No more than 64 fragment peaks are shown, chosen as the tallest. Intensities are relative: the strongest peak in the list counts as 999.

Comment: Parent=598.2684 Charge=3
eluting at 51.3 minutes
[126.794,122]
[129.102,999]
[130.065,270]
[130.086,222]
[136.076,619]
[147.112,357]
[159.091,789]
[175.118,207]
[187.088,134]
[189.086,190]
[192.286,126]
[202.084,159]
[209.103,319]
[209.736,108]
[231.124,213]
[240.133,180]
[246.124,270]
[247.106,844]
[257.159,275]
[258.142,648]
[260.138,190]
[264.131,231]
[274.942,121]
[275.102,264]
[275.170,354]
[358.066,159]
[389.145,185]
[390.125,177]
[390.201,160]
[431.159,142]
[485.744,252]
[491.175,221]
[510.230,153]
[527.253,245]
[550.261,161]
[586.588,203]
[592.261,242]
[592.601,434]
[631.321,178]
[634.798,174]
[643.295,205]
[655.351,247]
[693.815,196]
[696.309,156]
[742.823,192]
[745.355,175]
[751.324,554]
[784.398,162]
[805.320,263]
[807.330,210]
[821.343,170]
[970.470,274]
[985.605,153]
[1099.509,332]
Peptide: QYDTWEWEKHDQK - 0.99
Modifications: none | Elemental formula: C81H109N21O26 | Precursor mass error: -1.1 ppm | Cleavages seen: 10 of 12 | Organism: Bacillus atrophaeus
Fragment ions:
[126.794,122] [?]
[129.102,999] [y1-18]
[130.065,270] [?]
[130.086,222] [y1-17]
[136.076,619] [Imm-Y]
[147.112,357] [y1]
[159.091,789] [Imm-W]
[175.118,207] [?]
[187.088,134] [y3-17^2+]
[189.086,190] [?]
[192.286,126] [?]
[202.084,159] [?]
[209.103,319] [?]
[209.736,108] [?]
[231.124,213] [?]
[240.133,180] [?]
[246.124,270] [?]
[247.106,844] [?]
[257.159,275] [y2-18]
[258.142,648] [y2-17]
[260.138,190] [?]
[264.131,231] [y4^2+]
[274.942,121] [?]
[275.102,264] [b2-17]
[275.170,354] [y2]
[358.066,159] [?]
[389.145,185] [b3-18]
[390.125,177] [b3-17]
[390.201,160] [y3]
[431.159,142] [?]
[485.744,252] [y7^2+]
[491.175,221] [b4-17]
[510.230,153] [y4-17]
[527.253,245] [y4]
[550.261,161] [y8^2+]
[586.588,203] [?]
[592.261,242] [precursor-18^3+]
[592.601,434] [precursor-17^3+]
[631.321,178] [?]
[634.798,174] [y9-17^2+]
[643.295,205] [y9^2+]
[655.351,247] [y5]
[693.815,196] [y10^2+]
[696.309,156] [?]
[742.823,192] [y11-17^2+]
[745.355,175] [?]
[751.324,554] [?]
[784.398,162] [y6]
[805.320,263] [b6-18]
[807.330,210] [?]
[821.343,170] [?]
[970.470,274] [y7]
[985.605,153] [?]
[1099.509,332] [y8]

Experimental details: In terms of species, the sample is from Bacillus atrophaeus ATCC 9372. Sample conditions: strain: ATCC 9372; material: spores; extract: SDS-PAGE single band, trypsin digest. The sample was digested using trypsin. The experiment used Q Exactive HF as its mass spectrometer.